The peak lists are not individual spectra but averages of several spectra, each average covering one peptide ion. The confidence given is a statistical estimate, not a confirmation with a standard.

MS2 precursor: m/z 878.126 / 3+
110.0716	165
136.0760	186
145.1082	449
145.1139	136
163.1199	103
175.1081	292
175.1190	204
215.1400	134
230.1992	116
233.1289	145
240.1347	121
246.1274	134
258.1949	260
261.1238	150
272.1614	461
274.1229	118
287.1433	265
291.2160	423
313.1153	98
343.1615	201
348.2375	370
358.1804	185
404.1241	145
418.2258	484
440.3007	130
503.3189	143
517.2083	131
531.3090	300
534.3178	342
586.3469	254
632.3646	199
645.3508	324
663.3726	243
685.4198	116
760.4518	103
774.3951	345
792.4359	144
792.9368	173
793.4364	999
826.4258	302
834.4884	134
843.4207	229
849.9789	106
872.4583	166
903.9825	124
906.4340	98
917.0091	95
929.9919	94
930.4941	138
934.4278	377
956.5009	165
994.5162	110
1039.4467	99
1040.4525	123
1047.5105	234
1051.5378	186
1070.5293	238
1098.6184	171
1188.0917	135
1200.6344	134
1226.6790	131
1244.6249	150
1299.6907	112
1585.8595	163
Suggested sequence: (itraq4)-LC(cam)INEC(cam)IPYVQK(itraq4)YEWGK(itraq4) (0.99)
Modifications: an iTRAQ 4-plex tag on the N-terminus, carbamidomethylation on C2, carbamidomethylation on C6, an iTRAQ 4-plex tag on K12 and an iTRAQ 4-plex tag on K17; Monoisotopic mass: 2631.3555 Da; Explained intensity: 62%
Labelled peaks: 136.0760 is immonium Y, 145.1082 is whole tag, 230.1992 is a1, 233.1289 is PY-CO internal, 246.1274 is C(cam)I-CO internal, 258.1949 is b1, 261.1238 is PY internal, 274.1229 is C(cam)I internal, 291.2160 is y1, 348.2375 is y2, 404.1241 is NEC(cam) internal, 418.2258 is b2, 503.3189 is a3, 517.2083 is C(cam)INE internal, 531.3090 is b3, 534.3178 is y3, 645.3508 is b4, 760.4518 is PYVQK(itraq4) internal, 774.3951 is b5, 793.4364 is y10^2, 826.4258 is y5, 849.9789 is y11^2, 872.4583 is precursor-NH3^3, 903.9825 is b12^2, 906.4340 is a6, 929.9919 is y12^2, 930.4941 is y12^2 isotope, 934.4278 is b6, 994.5162 is y13^2, 1047.5105 is b7, 1051.5378 is y14^2, 1098.6184 is y6, 1188.0917 is y16^2, 1226.6790 is y7, 1585.8595 is y10

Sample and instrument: The sample derives from Plasmodium falciparum. Precursor fragmentation: HCD.